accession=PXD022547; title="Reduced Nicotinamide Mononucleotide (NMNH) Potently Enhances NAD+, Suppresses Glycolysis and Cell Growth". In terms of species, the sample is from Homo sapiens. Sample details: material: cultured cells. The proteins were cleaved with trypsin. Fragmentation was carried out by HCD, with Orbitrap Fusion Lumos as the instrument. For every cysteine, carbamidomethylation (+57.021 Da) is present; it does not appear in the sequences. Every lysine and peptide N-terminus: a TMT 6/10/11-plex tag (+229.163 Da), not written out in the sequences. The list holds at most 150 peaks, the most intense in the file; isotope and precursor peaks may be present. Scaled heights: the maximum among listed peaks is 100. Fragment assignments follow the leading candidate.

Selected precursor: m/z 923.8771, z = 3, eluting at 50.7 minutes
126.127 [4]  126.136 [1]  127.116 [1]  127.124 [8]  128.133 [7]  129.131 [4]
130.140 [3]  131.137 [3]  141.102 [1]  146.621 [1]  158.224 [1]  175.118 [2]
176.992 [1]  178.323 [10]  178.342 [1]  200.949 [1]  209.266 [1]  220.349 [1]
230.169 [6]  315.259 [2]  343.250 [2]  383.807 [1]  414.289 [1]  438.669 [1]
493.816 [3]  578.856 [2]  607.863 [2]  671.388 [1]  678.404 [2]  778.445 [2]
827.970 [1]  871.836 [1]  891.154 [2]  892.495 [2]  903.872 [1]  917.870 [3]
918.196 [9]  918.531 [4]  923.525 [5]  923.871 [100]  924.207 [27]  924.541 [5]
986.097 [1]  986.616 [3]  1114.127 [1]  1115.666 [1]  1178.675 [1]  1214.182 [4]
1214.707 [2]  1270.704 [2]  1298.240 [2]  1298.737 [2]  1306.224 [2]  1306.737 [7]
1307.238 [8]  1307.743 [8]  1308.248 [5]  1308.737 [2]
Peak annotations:
| m/z | ion |
|---|---|
| 175.12 | y1 +R |
| 986.62 | y8 |
| 493.82 | y8(2+) |
| 1115.67 | y9 +E |
| 607.86 | y10(2+) +V |
| 986.10 | y15(2+) |
| 1114.13 | y17(2+) +QQ |
| 1178.68 | y18(2+) +E |
| 1214.18 | y19(2+) +A |
| 343.25 | b1 +I |
| 414.29 | b2 +A |
| 671.39 | b4 +EQ |
| 578.86 | b6(2+) +QK |
| 678.40 | b8(2+) +AQ |
| 778.45 | b10(2+) +AE |
| 827.97 | b11(2+) +V |
| 892.50 | b12(2+) +E |
| 1298.24 | b19(2+) |
| 315.26 | a1 |
| 917.87 | precursor-H2O(3+) |
| 918.20 | precursor-NH3(3+) |
| 923.87 | precursor(3+) |
| 230.17 | tag ion |
| 126.13 | reporter ion |
| 126.14 | reporter ion |
| 127.12 | reporter ion |
| 128.13 | reporter ion |
| 129.13 | reporter ion |
| 130.14 | reporter ion |
| 131.14 | reporter ion |
| 918.53 | precursor-NH3(3+) M+1 |
| 924.21 | precursor(3+) M+1 |
| 924.54 | precursor(3+) M+2 |
| 1298.74 | b19(2+) M+1 |
Ranked matches:
1) IAEQQKAQAEVEGLGKGVAR | 99%
Elemental formula: C112[13C]12H212N31[15N]3O36; Monoisotopic mass: 2768.6117 Da; Matched intensity: 77%; Cleavages seen: 11 of 19; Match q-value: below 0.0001; Protein: Plectin (PLEC, Q15149)